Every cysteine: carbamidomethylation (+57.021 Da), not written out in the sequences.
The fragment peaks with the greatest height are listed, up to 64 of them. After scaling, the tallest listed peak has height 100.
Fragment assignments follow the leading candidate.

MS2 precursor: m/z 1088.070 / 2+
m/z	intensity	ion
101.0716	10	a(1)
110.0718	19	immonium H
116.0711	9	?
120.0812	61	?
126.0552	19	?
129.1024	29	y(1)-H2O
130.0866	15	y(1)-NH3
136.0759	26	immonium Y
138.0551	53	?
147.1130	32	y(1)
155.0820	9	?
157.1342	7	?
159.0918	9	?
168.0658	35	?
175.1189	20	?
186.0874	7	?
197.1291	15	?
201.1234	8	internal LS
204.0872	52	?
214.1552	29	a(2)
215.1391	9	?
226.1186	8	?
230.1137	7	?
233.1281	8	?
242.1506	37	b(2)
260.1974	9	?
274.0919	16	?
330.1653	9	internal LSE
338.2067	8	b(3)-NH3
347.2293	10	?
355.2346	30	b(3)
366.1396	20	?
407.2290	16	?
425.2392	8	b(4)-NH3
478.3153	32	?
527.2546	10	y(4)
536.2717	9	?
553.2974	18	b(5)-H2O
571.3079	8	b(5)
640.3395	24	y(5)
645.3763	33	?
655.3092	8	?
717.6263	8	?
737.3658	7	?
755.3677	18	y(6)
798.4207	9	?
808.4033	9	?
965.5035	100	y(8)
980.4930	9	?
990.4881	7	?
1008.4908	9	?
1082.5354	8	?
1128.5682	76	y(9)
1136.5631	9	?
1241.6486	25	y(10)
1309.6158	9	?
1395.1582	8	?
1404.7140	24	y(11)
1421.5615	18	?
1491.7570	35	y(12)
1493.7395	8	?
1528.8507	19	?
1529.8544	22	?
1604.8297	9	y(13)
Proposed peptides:
1. QLLSELSYIYPIDLNEHK, 0.99
Calculated monoisotopic mass: 2174.1259 Da
Share of listed intensity explained: 49%
Bond coverage: 12 of 17
Source protein: UV radiation resistance-associated gene protein (UVRAG, Q9P2Y5)
Location: 320-337
Organism: Homo sapiens

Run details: Origin (species): Homo sapiens. Sample conditions: material: kidney tissue; method: LC-MS/MS, Q Exactive HF. Protein cleavage by trypsin. Ion dissociation was performed by HCD.